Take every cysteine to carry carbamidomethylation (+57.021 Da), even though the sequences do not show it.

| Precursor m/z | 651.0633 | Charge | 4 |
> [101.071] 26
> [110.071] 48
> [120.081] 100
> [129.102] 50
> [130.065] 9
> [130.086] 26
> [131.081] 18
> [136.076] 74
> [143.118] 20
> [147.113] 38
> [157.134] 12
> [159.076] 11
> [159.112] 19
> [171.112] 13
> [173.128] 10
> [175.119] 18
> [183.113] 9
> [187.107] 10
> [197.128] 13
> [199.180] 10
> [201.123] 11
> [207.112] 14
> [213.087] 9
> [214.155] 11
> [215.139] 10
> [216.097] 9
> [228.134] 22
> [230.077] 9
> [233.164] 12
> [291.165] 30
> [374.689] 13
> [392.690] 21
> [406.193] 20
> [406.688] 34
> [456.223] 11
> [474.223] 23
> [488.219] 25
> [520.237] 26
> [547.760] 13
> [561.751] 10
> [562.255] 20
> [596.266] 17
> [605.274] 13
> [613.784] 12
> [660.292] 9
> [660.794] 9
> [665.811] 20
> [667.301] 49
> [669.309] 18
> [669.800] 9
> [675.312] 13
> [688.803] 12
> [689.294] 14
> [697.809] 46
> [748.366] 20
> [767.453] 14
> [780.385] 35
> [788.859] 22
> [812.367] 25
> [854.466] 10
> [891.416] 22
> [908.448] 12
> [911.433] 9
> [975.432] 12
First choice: LREM[+15.9949]EHYFSQGLSVQLFNDGSK, probability 0.99
Mods: oxidation on M4 | Elemental formula: C114H173N31O37S | Mass error: -3.4 ppm | Explained intensity: 76% | Bond coverage: 14 of 21 | Measured neutral mass: 2600.224 Da | Stretches of unproven order: L1-E5, L12-V14, G20-S21
Annotated peaks:
imm(Q)	101.071
imm(H)	110.071
imm(F)	120.081
y1-H2O	129.102
y1-NH3	130.086
imm(Y)	136.076
GL-CO internal	143.118
y1	147.113
SV-CO internal	159.112
GL internal	171.112
LS-CO internal	173.128
LS-H2O internal	183.113
SV internal	187.107
LS internal	201.123
SQ internal	216.097
VQ internal	228.134
ND internal	230.077
y3	291.165
y4	406.193
b6²⁺	406.688
b7²⁺	488.219
y5	520.237
b8²⁺	561.751
b9-H2O²⁺	596.266
b9²⁺	605.274
b10-H2O²⁺	660.292
b10-NH3²⁺	660.794
y6	667.301
b10²⁺	669.309
b5	675.312
b11-H2O²⁺	688.803
b11-NH3²⁺	689.294
b11²⁺	697.809
b6-CH4SO	748.366
y7	780.385
b13-H2O²⁺	788.859
b6	812.367
y8-NH3	891.416
y8	908.448
b15²⁺	911.433
b7	975.432

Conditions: The biological source of the sample is Homo sapiens. Experimental condition: strain: HUVEC (primary human umbilical vein endothelial cells); material: endothelial cells; treatment: interleukin 1-beta; extract: cytoplasmic fraction; method: Q Exactive, data-dependent acquisition, label-free. The protease here was trypsin. The spectra were recorded with HCD fragmentation.